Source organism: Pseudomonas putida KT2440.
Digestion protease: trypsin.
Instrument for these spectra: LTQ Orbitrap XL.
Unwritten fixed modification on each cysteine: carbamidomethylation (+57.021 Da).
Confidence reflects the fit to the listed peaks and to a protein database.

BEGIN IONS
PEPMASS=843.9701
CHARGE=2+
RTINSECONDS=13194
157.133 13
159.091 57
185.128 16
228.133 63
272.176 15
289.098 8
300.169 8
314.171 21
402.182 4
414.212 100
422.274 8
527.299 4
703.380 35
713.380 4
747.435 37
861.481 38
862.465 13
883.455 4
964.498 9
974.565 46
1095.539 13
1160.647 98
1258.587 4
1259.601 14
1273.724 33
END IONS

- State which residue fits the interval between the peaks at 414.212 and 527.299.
  Gap of 113.087 observed, consistent with residue mass 113.084 for leucine or isoleucine (L/I).

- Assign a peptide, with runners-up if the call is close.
  INWLWINPEVFKK, firm

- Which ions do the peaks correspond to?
  y3	422.274
y6	747.435
y7	861.481
y8	974.565
y9	1160.647
y10	1273.724
b2	228.133
b3	414.212
b4	527.299
b5	713.380
int(WL-CO)	272.176
int(WL)	300.169
imm. W	159.091